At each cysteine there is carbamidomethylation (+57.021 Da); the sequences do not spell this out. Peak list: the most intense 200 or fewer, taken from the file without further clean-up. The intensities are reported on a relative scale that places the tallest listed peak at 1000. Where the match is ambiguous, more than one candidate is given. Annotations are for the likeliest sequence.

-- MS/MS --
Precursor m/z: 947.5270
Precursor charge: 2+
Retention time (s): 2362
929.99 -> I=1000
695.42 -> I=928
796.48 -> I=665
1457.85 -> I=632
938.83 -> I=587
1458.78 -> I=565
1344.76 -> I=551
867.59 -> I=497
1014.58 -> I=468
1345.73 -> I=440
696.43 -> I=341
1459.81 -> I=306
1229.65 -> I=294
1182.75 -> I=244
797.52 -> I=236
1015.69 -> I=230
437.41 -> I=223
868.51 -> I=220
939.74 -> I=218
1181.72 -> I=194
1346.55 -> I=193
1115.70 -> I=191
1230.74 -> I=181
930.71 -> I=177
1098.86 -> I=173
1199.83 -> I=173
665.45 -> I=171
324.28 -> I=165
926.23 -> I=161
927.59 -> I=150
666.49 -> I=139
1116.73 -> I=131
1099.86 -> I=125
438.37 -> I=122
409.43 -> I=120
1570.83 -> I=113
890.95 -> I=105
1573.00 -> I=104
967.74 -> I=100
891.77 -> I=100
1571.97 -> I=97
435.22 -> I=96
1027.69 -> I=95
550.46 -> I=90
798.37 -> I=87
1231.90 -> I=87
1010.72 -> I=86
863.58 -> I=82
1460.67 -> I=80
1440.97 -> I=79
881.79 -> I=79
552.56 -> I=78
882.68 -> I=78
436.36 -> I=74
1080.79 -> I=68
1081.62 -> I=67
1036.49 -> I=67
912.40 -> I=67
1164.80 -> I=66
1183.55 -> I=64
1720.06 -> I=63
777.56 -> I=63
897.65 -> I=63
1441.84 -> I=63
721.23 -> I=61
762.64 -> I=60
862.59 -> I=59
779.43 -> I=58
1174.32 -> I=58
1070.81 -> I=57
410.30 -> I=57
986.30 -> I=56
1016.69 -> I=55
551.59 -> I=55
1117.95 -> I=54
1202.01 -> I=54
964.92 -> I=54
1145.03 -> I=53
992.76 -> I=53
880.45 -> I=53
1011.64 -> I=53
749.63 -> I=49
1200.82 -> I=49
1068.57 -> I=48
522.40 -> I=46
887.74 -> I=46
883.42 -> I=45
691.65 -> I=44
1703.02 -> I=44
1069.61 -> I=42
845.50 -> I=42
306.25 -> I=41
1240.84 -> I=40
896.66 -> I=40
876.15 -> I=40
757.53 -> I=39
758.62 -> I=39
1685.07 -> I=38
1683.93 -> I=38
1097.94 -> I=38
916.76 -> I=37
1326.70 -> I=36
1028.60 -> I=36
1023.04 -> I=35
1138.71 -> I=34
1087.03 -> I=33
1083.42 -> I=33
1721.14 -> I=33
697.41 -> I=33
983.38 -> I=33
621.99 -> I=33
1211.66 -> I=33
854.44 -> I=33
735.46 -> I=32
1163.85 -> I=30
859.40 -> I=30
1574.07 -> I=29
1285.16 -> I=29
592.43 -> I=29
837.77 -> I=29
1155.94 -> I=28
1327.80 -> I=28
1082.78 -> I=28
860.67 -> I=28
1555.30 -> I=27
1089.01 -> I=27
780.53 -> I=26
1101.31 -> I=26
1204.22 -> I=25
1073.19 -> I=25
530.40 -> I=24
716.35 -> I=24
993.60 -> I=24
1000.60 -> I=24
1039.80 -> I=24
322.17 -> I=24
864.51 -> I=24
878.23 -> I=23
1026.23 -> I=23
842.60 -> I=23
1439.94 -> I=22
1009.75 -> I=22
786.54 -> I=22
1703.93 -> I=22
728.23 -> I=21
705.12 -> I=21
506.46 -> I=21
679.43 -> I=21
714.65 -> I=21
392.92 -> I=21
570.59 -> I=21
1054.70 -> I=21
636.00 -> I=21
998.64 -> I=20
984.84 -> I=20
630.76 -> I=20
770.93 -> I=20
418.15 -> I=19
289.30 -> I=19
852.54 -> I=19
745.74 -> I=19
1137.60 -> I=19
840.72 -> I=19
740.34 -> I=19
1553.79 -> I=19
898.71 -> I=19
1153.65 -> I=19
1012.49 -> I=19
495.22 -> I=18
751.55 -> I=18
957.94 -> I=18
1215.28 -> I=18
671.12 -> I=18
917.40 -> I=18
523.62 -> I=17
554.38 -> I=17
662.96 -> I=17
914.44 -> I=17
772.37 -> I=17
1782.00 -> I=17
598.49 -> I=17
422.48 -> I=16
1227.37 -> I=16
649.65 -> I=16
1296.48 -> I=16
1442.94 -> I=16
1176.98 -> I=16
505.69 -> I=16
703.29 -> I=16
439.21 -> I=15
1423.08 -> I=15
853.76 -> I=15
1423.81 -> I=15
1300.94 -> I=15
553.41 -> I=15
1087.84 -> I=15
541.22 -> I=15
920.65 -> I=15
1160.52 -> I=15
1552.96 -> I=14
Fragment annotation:
b3-H2O: 306.25
b3: 324.28
a4: 409.43
y3: 435.22
b4: 437.41
a5: 522.40
b5: 550.46
b6: 665.45
y5: 695.42
y5+i: 696.43
y6: 796.48
y6+i: 797.52
b8-H2O: 862.59
b8-NH3: 863.58
b8-NH3+i: 864.51
y7: 867.59
y7+i: 868.51
y15^2: 890.95
precursor-H2O^2: 938.83
b9-H2O: 1009.75
b9-NH3: 1010.72
b9-NH3+i: 1011.64
y8: 1014.58
y8+i: 1015.69
b9: 1027.69
b9+i: 1028.60
b10-H2O: 1080.79
y9: 1115.70
y9+i: 1116.73
b11-H2O: 1181.72
b11-NH3: 1182.75
b11: 1199.83
b11+i: 1200.82
y10: 1229.65
y10+i: 1230.74
y11-H2O: 1326.70
y11: 1344.76
y11+i: 1345.73
y12: 1457.85
y12+i: 1458.78
y13: 1570.83
y13+i: 1571.97
b14: 1573.00
b14+i: 1574.07
y14: 1683.93
y14+i: 1685.07
b15-NH3: 1703.02
b15-NH3+i: 1703.93
b15: 1720.06
b15+i: 1721.14
Peptide call: IPLIIDNTFATPYLFR (confident)
Elemental formula: C92H140N20O23
Share of listed intensity explained: 57%
Neutral mass: 1893.039 Da
Residues the ladder does not order: P12-Y13

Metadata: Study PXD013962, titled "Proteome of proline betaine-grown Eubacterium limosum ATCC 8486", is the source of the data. The sample analysed here came from Eubacterium limosum. Recorded for this sample: strain: ATCC 8486; material: cells; medium: defined medium with 50 mM proline betaine; treatment: growth substrate proline betaine. Digestion: trypsin. MS used: Orbitrap Fusion. Low-resolution MS/MS; allow 0.5 m/z on fragment masses.